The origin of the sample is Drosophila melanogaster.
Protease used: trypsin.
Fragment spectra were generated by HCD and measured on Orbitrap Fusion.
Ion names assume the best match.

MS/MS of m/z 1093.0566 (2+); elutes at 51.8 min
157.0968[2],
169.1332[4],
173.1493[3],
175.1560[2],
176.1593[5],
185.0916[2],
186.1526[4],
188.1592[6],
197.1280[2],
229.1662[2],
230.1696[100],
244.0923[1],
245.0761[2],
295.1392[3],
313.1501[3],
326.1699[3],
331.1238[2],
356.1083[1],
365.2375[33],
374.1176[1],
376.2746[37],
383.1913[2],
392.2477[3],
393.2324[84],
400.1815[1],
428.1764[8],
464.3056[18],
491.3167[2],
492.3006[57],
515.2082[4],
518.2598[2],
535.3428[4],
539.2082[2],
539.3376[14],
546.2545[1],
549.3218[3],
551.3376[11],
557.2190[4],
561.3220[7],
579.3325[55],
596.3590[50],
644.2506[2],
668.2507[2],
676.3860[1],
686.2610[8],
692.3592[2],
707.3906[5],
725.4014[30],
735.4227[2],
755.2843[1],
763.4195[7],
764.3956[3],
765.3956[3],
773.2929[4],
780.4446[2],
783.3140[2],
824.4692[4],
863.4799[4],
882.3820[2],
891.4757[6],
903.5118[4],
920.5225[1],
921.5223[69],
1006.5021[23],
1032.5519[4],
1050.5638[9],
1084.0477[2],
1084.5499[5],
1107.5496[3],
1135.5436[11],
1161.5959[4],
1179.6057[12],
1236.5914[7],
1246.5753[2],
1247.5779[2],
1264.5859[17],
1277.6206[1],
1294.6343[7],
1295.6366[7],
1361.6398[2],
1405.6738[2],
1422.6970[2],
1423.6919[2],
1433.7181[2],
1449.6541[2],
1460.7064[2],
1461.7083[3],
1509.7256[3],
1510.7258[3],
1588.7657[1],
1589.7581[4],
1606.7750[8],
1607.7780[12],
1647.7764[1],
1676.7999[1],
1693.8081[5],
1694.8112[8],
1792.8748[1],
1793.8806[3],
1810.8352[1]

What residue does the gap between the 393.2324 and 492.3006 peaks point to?
The observed gap, 99.0682, agrees with the residue mass of valine (V), 99.0684.

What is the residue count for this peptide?
15 residues long.

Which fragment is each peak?
y(1) 376.2746, y(2) 539.3376, y(3) 596.3590, y(4) 725.4014, y(5) 824.4692, y(6) 921.5223, y(7) 1050.5638, y(8) 1179.6057, y(9) 1294.6343, y(10) 1422.6970, y(11) 1509.7256, y(12) 1606.7750, y(13) 1693.8081, y(14) 1792.8748, b(1) 393.2324, b(2) 492.3006, b(3) 579.3325, b(4) 676.3860, b(5) 763.4195, b(6) 891.4757, b(7) 1006.5021, b(8) 1135.5436, b(9) 1264.5859, b(10) 1361.6398, b(11) 1460.7064, b(12) 1589.7581, y(4)-H2O 707.3906, y(6)-H2O 903.5118, y(7)-H2O 1032.5519, y(8)-H2O 1161.5959, y(10)-NH3 1405.6738, y(12)-H2O 1588.7657, b(3)-H2O 561.3220, b(9)-H2O 1246.5753, a(1) 365.2375, a(2) 464.3056, a(3) 551.3376, a(5) 735.4227, a(6) 863.4799, a(8) 1107.5496, a(9) 1236.5914, precursor-H2O 2+ 1084.0477, precursor-NH3 2+ 1084.5499, internal-SP-CO 157.0968, internal-PV-CO 169.1332, internal-SP 185.0916, internal-PV 197.1280, internal-QD 244.0923, internal-DE 245.0761, internal-PSQ-H2O 295.1392, internal-PSQ 313.1501, internal-EPV 326.1699, internal-SQD 331.1238, internal-DEE-H2O 356.1083, internal-DEE 374.1176, internal-PVEG 383.1913, internal-SPSQ 400.1815, internal-PSQD 428.1764, internal-PVEGY 546.2545, internal-PSQDE 557.2190, internal-PSQDEE 686.2610, intact tag 230.1696, b(9)-H2O iso1 1247.5779, y(9) iso1 1295.6366, y(10) iso1 1423.6919, b(11) iso1 1461.7083, y(11) iso1 1510.7258, y(12) iso1 1607.7780, y(13) iso1 1694.8112

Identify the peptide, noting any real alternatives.
(tmt)-YVSPSQDEEPVEGYK(tmt) - near certain, 99%